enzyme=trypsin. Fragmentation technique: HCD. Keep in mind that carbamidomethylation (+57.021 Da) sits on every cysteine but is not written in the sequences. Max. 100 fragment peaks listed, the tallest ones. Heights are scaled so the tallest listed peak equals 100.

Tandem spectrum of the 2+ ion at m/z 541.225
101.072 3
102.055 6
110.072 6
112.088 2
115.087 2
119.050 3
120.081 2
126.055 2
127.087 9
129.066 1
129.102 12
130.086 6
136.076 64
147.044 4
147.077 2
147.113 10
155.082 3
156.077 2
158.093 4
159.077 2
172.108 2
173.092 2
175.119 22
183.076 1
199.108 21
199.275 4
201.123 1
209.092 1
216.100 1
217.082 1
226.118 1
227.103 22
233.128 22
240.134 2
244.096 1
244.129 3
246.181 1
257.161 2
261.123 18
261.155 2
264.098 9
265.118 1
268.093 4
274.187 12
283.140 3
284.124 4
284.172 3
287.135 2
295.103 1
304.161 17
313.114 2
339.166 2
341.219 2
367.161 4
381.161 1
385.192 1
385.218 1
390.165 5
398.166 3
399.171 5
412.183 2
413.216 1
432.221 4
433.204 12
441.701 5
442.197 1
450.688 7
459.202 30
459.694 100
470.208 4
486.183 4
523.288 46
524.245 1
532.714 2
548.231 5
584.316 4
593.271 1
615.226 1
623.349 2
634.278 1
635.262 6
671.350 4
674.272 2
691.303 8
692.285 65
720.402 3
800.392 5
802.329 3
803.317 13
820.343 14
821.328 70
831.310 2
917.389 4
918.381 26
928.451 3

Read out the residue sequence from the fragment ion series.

The precursor at m/z 541.225 with charge 2+ has a neutral mass of 1080.435 Da.

From the C-terminus, the y series, with water plus one proton (19.018) as its origin:
y1 175.119: +156.101 = R
y2 304.161: +129.042 = E
y3 433.204: +129.043 = maybe E
y4 548.231: +115.027 = D
y5 635.262: +87.031 = S
y6 692.285: +57.023 = G
y7 821.328: +129.043 = E
y8 918.381: +97.053 = P
Last y ion to MH+: 163.06 = Y

Starting from a proton (1.007), the b series reads from the N-terminus:
b2 261.123: +260.116 = tentatively L/I + M(+15.99), or P + Y, order unknown
b3 390.165: +129.042 = E

From these steps alone: YPEGSD<gap 129.043>ER.

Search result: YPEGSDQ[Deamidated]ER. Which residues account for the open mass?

- Q[Deamidated]: calculated 129.043, observed 129.043
The whole peptide comes to 1080.436 Da, against 1080.435 measured.

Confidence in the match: near certain
Fragment ions:
102.055 imm(E)
112.088 imm(R-NH3)
136.076 imm(Y)
158.093 y1-NH3
175.119 y1
199.108 PE-CO internal
209.092 PE-H2O internal
227.103 PE internal
233.128 a2
261.123 b2
284.124 PEG internal
287.135 y2-NH3
304.161 y2
390.165 b3
433.204 y3
450.688 y8-H2O²⁺
459.694 y8²⁺
486.183 PEGSD internal
532.714 precursor-NH3²⁺
548.231 y4
615.226 PEGSDQ[Deamidated] internal
635.262 y5
674.272 y6-H2O
692.285 y6
803.317 y7-H2O
821.328 y7
918.381 y8